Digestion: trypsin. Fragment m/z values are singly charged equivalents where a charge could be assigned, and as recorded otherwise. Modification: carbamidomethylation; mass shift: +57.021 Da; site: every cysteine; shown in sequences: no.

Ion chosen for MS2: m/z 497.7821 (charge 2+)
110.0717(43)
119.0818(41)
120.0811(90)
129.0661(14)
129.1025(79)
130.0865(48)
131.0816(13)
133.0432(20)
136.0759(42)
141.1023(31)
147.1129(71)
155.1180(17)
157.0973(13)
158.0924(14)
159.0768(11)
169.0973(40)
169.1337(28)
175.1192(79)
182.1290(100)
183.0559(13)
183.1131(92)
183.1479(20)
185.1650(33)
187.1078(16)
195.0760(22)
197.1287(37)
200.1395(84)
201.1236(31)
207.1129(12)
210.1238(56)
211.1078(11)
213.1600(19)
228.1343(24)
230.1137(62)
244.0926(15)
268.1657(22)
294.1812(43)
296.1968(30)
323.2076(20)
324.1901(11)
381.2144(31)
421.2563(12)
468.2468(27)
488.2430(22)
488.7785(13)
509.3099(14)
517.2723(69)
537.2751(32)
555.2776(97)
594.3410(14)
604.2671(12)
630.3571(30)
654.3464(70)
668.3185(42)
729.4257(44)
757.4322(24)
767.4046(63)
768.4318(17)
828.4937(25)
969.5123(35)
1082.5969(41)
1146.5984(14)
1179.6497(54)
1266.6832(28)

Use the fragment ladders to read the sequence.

Neutral mass 993.550 Da (precursor m/z 497.7821, 2+).

y ions, from the C-terminus, starting at water plus a proton (19.018):
y1 147.1129: +128.0951 = K
y2 294.1812: +147.0683 = F
y3 381.2144: +87.0332 = S
y4 468.2468: +87.0324 = S
y5 555.2776: +87.0308 = S
y6 654.3464: +99.0688 = V
Step from the last y ion to MH+: 340.21 = an open gap

So far the sequence reads [340.21]VSSSFK, with masses in place of the unread parts.

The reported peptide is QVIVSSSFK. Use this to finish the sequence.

340.21 = QVI (calculated 340.211)
Peptide mass: 993.549 Da (calculated).

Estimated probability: 99%
Peak labels: 147.1129 y1, 294.1812 y2, 381.2144 y3, 468.2468 y4, 555.2776 y5, 654.3464 y6, 228.1343 b2, 129.1025 y1-H2O, 130.0865 y1-NH3, 210.1238 b2-H2O, 211.1078 b2-NH3, 323.2076 b3-H2O, 324.1901 b3-NH3, 509.3099 b5-H2O, 200.1395 a2, 488.7785 prec-H2O++, 120.0811 F immonium